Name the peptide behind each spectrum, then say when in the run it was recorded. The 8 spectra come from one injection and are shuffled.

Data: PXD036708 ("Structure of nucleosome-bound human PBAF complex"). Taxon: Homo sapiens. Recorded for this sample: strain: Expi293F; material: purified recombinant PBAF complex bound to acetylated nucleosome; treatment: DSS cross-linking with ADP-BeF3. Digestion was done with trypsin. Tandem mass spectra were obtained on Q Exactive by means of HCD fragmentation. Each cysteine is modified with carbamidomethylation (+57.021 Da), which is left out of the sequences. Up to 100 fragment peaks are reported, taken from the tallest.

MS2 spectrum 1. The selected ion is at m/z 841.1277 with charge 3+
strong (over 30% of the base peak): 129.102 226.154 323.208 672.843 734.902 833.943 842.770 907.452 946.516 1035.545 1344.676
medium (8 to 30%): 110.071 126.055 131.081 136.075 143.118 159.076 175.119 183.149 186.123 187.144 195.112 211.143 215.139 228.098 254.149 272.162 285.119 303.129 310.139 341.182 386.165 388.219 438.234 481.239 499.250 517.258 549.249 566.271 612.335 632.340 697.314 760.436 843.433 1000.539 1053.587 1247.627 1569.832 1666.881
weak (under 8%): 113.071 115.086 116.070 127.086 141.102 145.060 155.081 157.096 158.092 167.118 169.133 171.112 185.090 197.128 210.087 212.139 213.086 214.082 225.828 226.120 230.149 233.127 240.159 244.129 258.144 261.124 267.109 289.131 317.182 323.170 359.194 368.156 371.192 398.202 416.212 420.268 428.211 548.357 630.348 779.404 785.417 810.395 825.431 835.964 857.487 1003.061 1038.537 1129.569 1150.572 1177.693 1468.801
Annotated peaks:
ion	m/z
y1 +R	175.119
y4 +PYM	566.271
y5 +M	697.314
y6 +L	810.395
y7 +P	907.452
y8 +K	1035.545
y9 +D	1150.572
y10 +P	1247.627
y11 +P	1344.676
y11^2+	672.843
y13 +PK	1569.832
y13^2+	785.417
y14 +P	1666.881
y14^2+	833.943
y16^2+ +PK	946.516
y17^2+ +I	1003.061
y18^2+ +T	1053.587
b2 +AS	159.076
b4 +SG	303.129
b5 +I	416.212
b6 +T	517.258
b7 +I	630.348
b12	1177.693
y1-NH3	158.092
y2-NH3	289.131
y4-NH3	549.249
y14-NH3^2+	825.431
b3-H2O	228.098
b4-H2O	285.119
b5-H2O	398.202
b6-H2O	499.250
b7-H2O	612.335
b15-H2O	1468.801
a2	131.081
a5	388.219
internal-GI-CO	143.118
internal-SG	145.060
internal-PP-CO	167.118
internal-GI	171.112
internal-IP-CO	183.149
internal-PD-CO	185.090
internal-IT-CO	187.144
internal-PP	195.112
internal-IT-H2O	197.128
internal-IP	211.143
internal-PD	213.086
internal-IT	215.139
internal-PK	226.154
internal-PY-CO	233.127
internal-DK	244.129
internal-GIT-H2O	254.149
internal-SGI	258.144
internal-PY	261.124
internal-GIT	272.162
internal-PPD	310.139
internal-PKP	323.208
internal-PDK	341.182
internal-SGIT	359.194
internal-KPPD	438.234
internal-PKPPK	548.357
internal-PPKPPD	632.340
Imm-Y	136.075
Best candidate: ASSGITIPKPPKPPDKPLMPYMR
Chance of being right: 99%
tR = 64.1 min

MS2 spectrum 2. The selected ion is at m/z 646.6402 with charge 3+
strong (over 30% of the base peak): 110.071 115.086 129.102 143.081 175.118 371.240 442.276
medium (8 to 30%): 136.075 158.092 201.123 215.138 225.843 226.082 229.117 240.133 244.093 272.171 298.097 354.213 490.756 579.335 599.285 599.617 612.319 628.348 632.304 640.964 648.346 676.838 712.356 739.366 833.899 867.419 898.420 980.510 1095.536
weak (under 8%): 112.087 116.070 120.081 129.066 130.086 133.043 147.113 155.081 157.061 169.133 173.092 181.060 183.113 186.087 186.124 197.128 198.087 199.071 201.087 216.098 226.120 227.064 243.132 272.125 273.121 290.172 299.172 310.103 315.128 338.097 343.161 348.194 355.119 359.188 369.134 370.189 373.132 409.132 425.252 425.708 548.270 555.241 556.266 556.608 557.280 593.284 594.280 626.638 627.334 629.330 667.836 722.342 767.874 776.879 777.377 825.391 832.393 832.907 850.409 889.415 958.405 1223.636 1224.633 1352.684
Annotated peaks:
ion	m/z
y1 +R	175.118
y3 +PV	371.240
y3^2+	186.124
y4 +A	442.276
y5 +H	579.335
y5^2+	290.172
y6 +C	739.366
y6^2+	370.189
y7 +Q	867.419
y8 +L	980.510
y8^2+	490.756
y9 +D	1095.536
y9^2+	548.270
y10 +K	1223.636
y10^2+	612.319
y11 +E	1352.684
y11^2+	676.838
y12^2+ +A	712.356
y13^2+ +E	776.879
y14^2+ +N	833.899
y14^3+	556.266
y15^2+ +E	898.420
y15^3+	599.285
b1 +(carb)-V	143.081
b2 +E	272.125
b8	958.405
y1-NH3	158.092
y3-NH3	354.213
y4-NH3	425.252
y6-NH3	722.342
y7-NH3	850.409
y7-NH3^2+	425.708
y11-H2O^2+	667.836
y13-H2O^2+	767.874
y14-NH3^2+	825.391
y15-H2O^2+	889.415
b3-NH3	369.134
a1	115.086
p-NH3^3+	640.964
internal-PV-CO	169.133
internal-EA-CO	173.092
internal-PV	197.128
internal-EA	201.087
internal-DL-CO	201.123
internal-EN-CO	216.098
internal-EN-H2O	226.082
internal-DL	229.117
internal-EN	244.093
internal-CH	298.097
internal-NEA	315.128
Imm-H	110.071
Imm-R-NH3	112.087
Imm-C(cam)	133.043
y15^3+ iso1	599.617
y13^2+ iso1	777.377
y10 iso1	1224.633
Best candidate: (carb)-VENEAEKDLQCHAPVR
Chance of being right: 90%
tR = 48.0 min

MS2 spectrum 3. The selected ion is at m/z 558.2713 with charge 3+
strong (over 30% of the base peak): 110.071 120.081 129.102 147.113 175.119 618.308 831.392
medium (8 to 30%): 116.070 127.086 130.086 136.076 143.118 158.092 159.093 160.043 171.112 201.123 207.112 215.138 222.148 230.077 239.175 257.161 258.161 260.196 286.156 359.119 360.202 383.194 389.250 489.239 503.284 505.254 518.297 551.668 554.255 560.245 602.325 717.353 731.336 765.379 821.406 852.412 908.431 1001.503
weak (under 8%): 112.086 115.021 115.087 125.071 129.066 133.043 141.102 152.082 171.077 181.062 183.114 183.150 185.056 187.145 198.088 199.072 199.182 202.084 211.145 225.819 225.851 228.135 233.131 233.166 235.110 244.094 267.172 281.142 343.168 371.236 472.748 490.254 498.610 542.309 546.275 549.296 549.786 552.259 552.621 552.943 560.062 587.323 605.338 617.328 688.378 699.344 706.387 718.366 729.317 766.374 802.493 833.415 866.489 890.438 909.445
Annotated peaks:
ion	m/z
y1 +K	147.113
y2 +L	260.196
y4 +NE	503.284
y5 +N(deam)	618.308
y6 +F	765.379
y6^2+	383.194
y7 +S	852.412
b3 +KFL	389.250
b4 +E	518.297
b5 +S	605.338
b6 +T	706.387
b7 +D	821.406
b8 +S	908.431
y1-H2O	129.102
y1-NH3	130.086
y3-H2O	371.236
b2-H2O	258.161
b5-H2O	587.323
b6-H2O	688.378
b8-H2O	890.438
p-H2O^3+	552.259
internal-N(deam)NE	359.119
Imm-F	120.081
Best candidate: KFLESTDSFN(deam)NELK
Chance of being right: 85%
Next best: KFLESTDSFNN(deam)ELK [10%]
tR = 49.9 min

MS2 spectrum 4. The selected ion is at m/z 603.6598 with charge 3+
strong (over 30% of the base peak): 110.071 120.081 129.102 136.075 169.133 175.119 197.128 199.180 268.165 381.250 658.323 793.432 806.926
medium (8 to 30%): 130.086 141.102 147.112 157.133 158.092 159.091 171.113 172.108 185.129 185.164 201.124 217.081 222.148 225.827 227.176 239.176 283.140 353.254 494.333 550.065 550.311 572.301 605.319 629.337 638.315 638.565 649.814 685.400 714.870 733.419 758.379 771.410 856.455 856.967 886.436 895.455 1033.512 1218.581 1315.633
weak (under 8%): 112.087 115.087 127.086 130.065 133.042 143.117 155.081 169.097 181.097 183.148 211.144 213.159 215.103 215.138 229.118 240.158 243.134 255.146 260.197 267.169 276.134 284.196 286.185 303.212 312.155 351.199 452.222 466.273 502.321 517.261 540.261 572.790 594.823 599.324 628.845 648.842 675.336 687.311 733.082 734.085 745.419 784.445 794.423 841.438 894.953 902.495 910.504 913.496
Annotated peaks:
ion	m/z
y1 +R	175.119
y2 +K	303.212
y3 +Y	466.273
y4 +Y	629.337
y5 +E	758.379
y6 +Q	886.436
y7 +F	1033.512
y7^2+	517.261
y9 +GQ	1218.581
y10 +P	1315.633
y10^2+	658.323
y11^2+ +I	714.870
y12^2+ +L	771.410
y13^2+ +A	806.926
y14^2+ +V	856.455
b2 +PV	197.128
b3 +A	268.165
b4 +L	381.250
b5 +I	494.333
y1-NH3	158.092
y2-NH3	286.185
y10-NH3^2+	649.814
a2	169.133
a4	353.254
internal-PG-CO	127.086
internal-VA-CO	143.117
internal-PG	155.081
internal-AL-CO	157.133
internal-VA	171.113
internal-IP-CO	183.148
internal-AL	185.129
internal-LI-CO	199.180
internal-IP	211.144
internal-LI	227.176
internal-QF	276.134
internal-PGQ	283.140
internal-VAL	284.196
internal-PGQFQE	687.311
Imm-R-NH3	112.087
Imm-F	120.081
Imm-Y	136.075
Best candidate: PVALIPGQFQEYYKR
Chance of being right: 99%
tR = 76.4 min

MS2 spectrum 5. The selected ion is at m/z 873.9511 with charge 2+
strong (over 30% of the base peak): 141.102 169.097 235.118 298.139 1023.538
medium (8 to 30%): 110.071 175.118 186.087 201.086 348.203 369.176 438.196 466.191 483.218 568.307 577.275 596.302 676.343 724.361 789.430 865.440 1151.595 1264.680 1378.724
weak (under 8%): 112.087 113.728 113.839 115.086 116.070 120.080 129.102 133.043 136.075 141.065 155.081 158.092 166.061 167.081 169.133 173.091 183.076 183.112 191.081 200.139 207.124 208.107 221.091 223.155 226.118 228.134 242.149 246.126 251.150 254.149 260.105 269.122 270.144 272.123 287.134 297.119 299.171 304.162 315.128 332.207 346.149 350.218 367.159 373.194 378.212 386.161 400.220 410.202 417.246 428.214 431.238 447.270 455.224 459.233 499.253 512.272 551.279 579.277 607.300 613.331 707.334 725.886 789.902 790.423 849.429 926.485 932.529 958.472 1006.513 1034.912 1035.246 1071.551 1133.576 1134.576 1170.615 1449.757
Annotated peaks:
ion	m/z
y1 +R	175.118
y2 +E	304.162
y3 +I	417.246
y4 +C	577.275
y5 +V	676.343
y6 +I	789.430
y7 +H	926.485
y8 +P	1023.538
y8^2+	512.272
y9 +Q	1151.595
y10 +L	1264.680
y11 +N	1378.724
y12 +A	1449.757
y13^2+ +E	789.902
b2 +PA	169.097
b3 +E	298.139
b4 +A	369.176
b5 +N	483.218
b6 +L	596.302
b7 +Q	724.361
b9 +PH	958.472
b10 +I	1071.551
b11 +V	1170.615
y1-NH3	158.092
y2-NH3	287.134
y3-NH3	400.220
y8-NH3	1006.513
y9-H2O	1133.576
y9-NH3	1134.576
b5-NH3	466.191
b6-NH3	579.277
b7-NH3	707.334
a2	141.102
a3	270.144
a5	455.224
a6	568.307
p-NH3^2+	865.440
internal-AE-CO	173.091
internal-AE-H2O	183.076
internal-AN	186.087
internal-NL-CO	200.139
internal-AE	201.086
internal-PH-CO	207.124
internal-HI-CO	223.155
internal-QP	226.118
internal-NL	228.134
internal-PH	235.118
internal-LQ	242.149
internal-HI	251.150
internal-VC	260.105
internal-AEA	272.123
internal-EAN-H2O	297.119
internal-ANL	299.171
internal-EAN	315.128
internal-PHI	348.203
internal-HIV	350.218
internal-EANL	428.214
internal-PHIV	447.270
internal-PHIVC	607.300
Imm-H	110.071
Imm-R-NH3	112.087
Imm-C(cam)	133.043
Best candidate: PAEANLQPHIVCIER
Chance of being right: 99%
tR = 77.1 min

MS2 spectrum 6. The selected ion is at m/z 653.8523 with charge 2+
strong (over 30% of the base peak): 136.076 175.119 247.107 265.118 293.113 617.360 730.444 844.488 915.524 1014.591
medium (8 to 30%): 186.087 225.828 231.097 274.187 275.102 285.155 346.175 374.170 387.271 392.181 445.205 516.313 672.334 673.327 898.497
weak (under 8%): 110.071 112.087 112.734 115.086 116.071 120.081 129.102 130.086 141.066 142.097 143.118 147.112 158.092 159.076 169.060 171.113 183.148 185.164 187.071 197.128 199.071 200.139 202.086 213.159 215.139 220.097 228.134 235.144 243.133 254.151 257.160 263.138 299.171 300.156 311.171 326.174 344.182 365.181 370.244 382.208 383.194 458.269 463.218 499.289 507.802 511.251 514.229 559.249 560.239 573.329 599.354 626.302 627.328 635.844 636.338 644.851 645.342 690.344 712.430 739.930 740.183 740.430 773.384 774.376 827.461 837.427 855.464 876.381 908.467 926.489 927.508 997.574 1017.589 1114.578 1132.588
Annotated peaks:
ion	m/z
y1 +R	175.119
y2 +V	274.187
y3 +L	387.271
y4 +E	516.313
y5 +T	617.360
y6 +L	730.444
y7 +N	844.488
y8 +A	915.524
y8^2+	458.269
y9 +V	1014.591
y9^2+	507.802
b2 +EY	293.113
b3 +V	392.181
b4 +A	463.218
b6 +NL	690.344
b10	1132.588
y1-NH3	158.092
y2-NH3	257.160
y3-NH3	370.244
y4-NH3	499.289
y5-H2O	599.354
y6-H2O	712.430
y7-NH3	827.461
y8-NH3	898.497
y9-NH3	997.574
b2-H2O	275.102
b3-H2O	374.170
b4-H2O	445.205
b5-H2O	559.249
b5-NH3	560.239
b6-H2O	672.334
b7-H2O	773.384
b10-H2O	1114.578
a2	265.118
p-H2O^2+	644.851
p-NH3^2+	645.342
internal-VA-CO	143.118
internal-VA	171.113
internal-LV-CO	185.164
internal-AN	186.087
internal-LT-H2O	197.128
internal-NL-CO	200.139
internal-LV	213.159
internal-LT	215.139
internal-NL	228.134
internal-TE	231.097
internal-YV-CO	235.144
internal-EL	243.133
internal-YV	263.138
internal-VAN	285.155
internal-ANL	299.171
internal-LTE	344.182
Imm-R-NH3	112.087
Imm-Y	136.076
Best candidate: EYVANLTELVR
Chance of being right: 99%
tR = 71.7 min

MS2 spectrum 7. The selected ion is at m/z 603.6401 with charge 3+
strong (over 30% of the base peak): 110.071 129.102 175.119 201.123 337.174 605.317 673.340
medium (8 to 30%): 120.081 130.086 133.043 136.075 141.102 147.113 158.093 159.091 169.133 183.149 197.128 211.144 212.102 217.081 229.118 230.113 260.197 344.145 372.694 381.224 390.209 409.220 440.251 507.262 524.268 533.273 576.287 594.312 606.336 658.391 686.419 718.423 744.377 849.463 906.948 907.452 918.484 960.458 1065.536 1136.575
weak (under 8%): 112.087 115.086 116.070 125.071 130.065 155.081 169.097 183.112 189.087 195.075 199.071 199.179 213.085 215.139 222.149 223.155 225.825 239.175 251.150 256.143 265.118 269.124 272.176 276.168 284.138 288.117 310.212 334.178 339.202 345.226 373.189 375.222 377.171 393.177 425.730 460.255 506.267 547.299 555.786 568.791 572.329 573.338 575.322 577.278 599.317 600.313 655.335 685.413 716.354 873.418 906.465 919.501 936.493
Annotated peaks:
ion	m/z
y1 +R	175.119
y2 +T	276.168
y3 +N	390.209
y4 +W	576.287
y5 +P	673.340
y5^2+	337.174
y6 +A	744.377
y6^2+	372.694
y7 +E	873.418
y8 +S	960.458
b4	409.220
b5 +P	506.267
b7 +VL	718.423
b8 +M	849.463
b9 +S	936.493
b10 +E	1065.536
b10^2+	533.273
b11 +A	1136.575
b11^2+	568.791
y1-NH3	158.093
y5-H2O	655.335
b9-H2O	918.484
b10-H2O^2+	524.268
a4	381.224
internal-AP-CO	141.102
internal-AP	169.097
internal-PV-CO	169.133
internal-SL-H2O	183.112
internal-SE-CO	189.087
internal-PV	197.128
internal-SE-H2O	199.071
internal-SL	201.123
internal-SE	217.081
internal-LH-CO	223.155
internal-LH	251.150
internal-PW-CO	256.143
internal-PW	284.138
internal-SEA	288.117
internal-PVL	310.212
Imm-H	110.071
Imm-R-NH3	112.087
Imm-W	159.091
Best candidate: ASLHPVLMSEAPWNTR
Chance of being right: 99%
tR = 63.6 min

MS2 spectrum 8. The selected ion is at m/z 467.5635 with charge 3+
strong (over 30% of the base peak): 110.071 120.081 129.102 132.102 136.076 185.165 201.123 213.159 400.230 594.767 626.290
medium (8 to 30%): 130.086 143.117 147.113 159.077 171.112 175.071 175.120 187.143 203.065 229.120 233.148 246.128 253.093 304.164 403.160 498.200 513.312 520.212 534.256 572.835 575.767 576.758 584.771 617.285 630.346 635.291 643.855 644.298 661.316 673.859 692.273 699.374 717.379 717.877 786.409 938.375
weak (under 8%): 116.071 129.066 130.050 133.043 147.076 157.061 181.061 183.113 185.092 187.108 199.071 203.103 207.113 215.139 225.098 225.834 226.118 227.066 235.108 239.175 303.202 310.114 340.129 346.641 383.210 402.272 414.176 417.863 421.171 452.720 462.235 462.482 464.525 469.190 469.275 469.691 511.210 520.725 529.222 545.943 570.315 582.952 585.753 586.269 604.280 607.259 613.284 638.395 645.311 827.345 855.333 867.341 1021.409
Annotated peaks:
ion	m/z
y1 +L	132.102
y2 +T	233.148
y11^2+	594.767
y12^2+ +V	644.298
b2 +IV	213.159
b9^2+	452.720
b10^2+ +Y	534.256
b11^2+ +T	584.771
b12^2+ +T	635.291
y2-H2O	215.139
y11-H2O^2+	585.753
b11-H2O^2+	575.767
b12-H2O^2+	626.290
a2	185.165
internal-DHG	310.114
Imm-H	110.071
Imm-Y	136.076
Best candidate: IVASSHDHGYTTL
Chance of being right: 99%
tR = 26.2 min